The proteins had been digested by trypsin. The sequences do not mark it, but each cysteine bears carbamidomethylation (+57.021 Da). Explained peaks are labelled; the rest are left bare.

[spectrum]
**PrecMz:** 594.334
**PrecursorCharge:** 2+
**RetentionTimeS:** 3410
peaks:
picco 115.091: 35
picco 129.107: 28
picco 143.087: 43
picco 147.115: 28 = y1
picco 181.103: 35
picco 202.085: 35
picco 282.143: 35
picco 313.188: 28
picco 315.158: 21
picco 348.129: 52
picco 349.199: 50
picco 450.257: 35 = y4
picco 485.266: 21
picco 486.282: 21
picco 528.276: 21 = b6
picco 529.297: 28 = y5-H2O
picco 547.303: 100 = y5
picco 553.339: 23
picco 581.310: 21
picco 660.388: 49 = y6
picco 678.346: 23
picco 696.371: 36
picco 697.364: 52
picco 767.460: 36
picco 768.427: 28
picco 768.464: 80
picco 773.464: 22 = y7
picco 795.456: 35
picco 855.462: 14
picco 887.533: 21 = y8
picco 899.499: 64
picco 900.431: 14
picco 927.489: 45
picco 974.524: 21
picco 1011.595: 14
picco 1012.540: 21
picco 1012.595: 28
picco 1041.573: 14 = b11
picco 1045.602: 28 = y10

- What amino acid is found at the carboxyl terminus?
  K = lysine.

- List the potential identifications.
  AAASNIIPTTTK
Posterior probability: 99%

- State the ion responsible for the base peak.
  Ion: y5. m/z: 547.303. Corresponds to the last 5 residues (PTTTK), charge 1+.

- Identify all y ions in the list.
  y1, y4, y5, y6, y7, y8 and y10.

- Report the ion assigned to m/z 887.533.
  Peak m/z 887.533 -> y8: the last 8 residues (NIIPTTTK), charge 1+.

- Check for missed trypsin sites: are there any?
  None were missed.